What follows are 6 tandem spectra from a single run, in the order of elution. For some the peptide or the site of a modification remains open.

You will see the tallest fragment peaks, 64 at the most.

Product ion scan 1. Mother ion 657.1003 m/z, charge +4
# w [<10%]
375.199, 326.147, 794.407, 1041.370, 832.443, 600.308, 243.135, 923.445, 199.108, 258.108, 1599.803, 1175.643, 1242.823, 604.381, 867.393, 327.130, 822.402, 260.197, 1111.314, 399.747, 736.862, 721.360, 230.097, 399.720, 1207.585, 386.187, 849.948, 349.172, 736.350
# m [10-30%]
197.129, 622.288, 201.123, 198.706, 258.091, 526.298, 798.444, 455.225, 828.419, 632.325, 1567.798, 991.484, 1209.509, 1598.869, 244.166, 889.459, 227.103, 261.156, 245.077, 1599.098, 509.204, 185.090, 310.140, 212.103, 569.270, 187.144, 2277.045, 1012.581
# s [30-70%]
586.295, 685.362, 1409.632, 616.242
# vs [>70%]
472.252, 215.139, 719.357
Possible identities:
- EIPC[+57.0215]KDDLKTHLYTLIVNPNNK (probable, 90%)
Mods: carbamidomethylation on C4
Calculated mass: 2624.3632 Da
Order taken from the database: E1-I2, P3-L12, T14-L15, N21-K22
Annotation: 215.139 [a2], 243.135 [b2], 261.156 [y2], 326.147 [internal NPN], 375.199 [y3], 386.187 [internal PC[+57.0215]K], 455.225 [y4-NH3], 472.252 [y4], 569.270 [y5-NH3], 586.295 [y5], 616.242 [internal PC[+57.0215]KDD], 685.362 [y6], 798.444 [y7], 1012.581 [y9], 1175.643 [y10]

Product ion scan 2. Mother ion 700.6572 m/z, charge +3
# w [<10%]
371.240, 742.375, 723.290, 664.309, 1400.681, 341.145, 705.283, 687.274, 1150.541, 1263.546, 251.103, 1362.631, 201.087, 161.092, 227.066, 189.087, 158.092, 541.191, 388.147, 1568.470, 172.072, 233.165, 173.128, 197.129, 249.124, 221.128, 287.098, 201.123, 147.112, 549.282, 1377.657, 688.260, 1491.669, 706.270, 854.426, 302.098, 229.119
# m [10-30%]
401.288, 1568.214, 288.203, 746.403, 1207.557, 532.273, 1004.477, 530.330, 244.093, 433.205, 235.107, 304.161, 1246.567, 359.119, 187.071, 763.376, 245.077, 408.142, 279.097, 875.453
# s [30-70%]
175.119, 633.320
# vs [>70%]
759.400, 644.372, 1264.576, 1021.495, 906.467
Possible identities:
- STNGDTFLGGEDFDNELLR (confident, 99%)
Mods: none
Calculated mass: 2098.9443 Da
Protein match: Putative heat shock protein 70 (Hsp70) (A0A3Q0KK62)
Order taken from the database: S1-T2, N3-F7
Annotation: 158.092 [y1-NH3], 161.092 [a2], 172.072 [internal NG], 175.119 [y1], 187.071 [internal GE], 189.087 [b2], 221.128 [internal TF-CO], 227.066 [internal ED-H2O], 244.093 [internal NE], 245.077 [internal ED], 249.124 [internal TF], 287.098 [internal NGD], 288.203 [y2], 302.098 [internal GED], 359.119 [internal DNE], 388.147 [internal TNGD], 401.288 [y3], 530.330 [y4], 644.372 [y5], 705.283 [b7-H2O], 706.270 [b7-NH3], 723.290 [b7], 742.375 [y6-NH3], 759.400 [y6], 906.467 [y7], 1004.477 [y8-NH3], 1021.495 [y8], 1150.541 [y9], 1207.557 [y10], 1246.567 [y11-H2O], 1264.576 [y11], 1377.657 [y12]

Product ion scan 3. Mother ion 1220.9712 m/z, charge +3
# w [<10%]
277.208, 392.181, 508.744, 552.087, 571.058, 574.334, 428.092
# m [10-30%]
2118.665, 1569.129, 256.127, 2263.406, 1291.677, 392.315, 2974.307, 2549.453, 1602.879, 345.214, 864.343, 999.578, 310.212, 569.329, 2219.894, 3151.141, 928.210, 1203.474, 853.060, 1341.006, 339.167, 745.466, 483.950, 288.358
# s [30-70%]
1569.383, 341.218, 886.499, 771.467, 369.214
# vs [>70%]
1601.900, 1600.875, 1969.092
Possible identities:
- YLDNTSDSDIVELNIPTGIPLVYELDANLKPTK (probable, 90%)
Mods: none
Calculated mass: 3659.8822 Da
Protein match: 2,3-bisphosphoglycerate-dependent phosphoglycerate mutase (Smp_096760, G4VJD5)
Order taken from the database: Y1-D3, N4-I15, P16-I19, P20-V22, Y23-E24, A27-K30, P31-K33
Annotation: 256.127 [internal PTG], 310.212 [internal PLV], 341.218 [internal LNI], 345.214 [y3], 369.214 [internal IPTG], 392.181 [b3], 771.467 [y7], 886.499 [y8], 999.578 [y9], 1291.677 [y11], 1600.875 [y14], 1969.092 [y18]

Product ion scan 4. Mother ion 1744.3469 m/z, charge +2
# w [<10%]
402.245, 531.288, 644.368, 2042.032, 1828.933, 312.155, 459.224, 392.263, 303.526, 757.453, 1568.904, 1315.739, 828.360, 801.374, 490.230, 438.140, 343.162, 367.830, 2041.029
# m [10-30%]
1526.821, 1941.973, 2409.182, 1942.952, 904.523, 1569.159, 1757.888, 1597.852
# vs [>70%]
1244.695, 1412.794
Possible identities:
- EVTFLNDC[+57.0215]VGPDVVNAC[+57.0215]ANPAPGSVFLLENLR (probable, 90%)
Mods: carbamidomethylation on C8 and carbamidomethylation on C17
Calculated mass: 3486.6912 Da
Order taken from the database: E1-V13, P22-V25, N30-R32
Annotation: 312.155 [b3-H2O], 343.162 [internal LND], 402.245 [y3], 459.224 [b4-H2O], 490.230 [internal FLND], 531.288 [y4], 644.368 [y5], 757.453 [y6], 801.374 [b7-H2O], 904.523 [y7], 1244.695 [y11], 1315.739 [y12], 1412.794 [y13], 1526.821 [y14], 1597.852 [y15], 1757.888 [y16], 1828.933 [y17], 1942.952 [y18], 2042.032 [y19]

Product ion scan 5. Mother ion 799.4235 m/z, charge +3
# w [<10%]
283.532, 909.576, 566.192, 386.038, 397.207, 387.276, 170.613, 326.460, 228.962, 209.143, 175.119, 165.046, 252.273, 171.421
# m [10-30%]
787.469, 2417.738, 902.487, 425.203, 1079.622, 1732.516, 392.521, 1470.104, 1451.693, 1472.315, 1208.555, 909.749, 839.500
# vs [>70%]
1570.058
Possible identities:
- [-17.0265]-QEALLEIKDVGDSLDSVEALIR (possible, 60%)
Annotation: 175.119 [y1], 397.207 [a4], 425.203 [b4], 787.469 [y7], 902.487 [y8]

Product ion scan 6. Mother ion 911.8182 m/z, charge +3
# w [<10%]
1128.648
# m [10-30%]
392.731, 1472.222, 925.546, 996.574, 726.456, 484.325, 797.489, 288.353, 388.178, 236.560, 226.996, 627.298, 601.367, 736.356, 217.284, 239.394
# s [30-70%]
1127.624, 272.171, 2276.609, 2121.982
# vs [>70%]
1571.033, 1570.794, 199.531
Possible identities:
- SKSVNSAVQQMVYLAMAQALEVIPR (probable, 90%)
Mods: none
Calculated mass: 2732.4353 Da
Protein match: T-complex protein 1 subunit gamma (A0A3Q0KEY1)
Order taken from the database: S1-A15, L20-E21, V22-I23, P24-R25
Annotation: 272.171 [y2], 484.325 [y4], 726.456 [y6], 797.489 [y7], 925.546 [y8], 996.574 [y9], 1127.624 [y10]

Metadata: Source organism: Schistosoma mansoni. Recorded for this sample: material: esophageal fragment; time: adult, 45 days after mouse infection. Proteins were subjected to digestion with trypsin.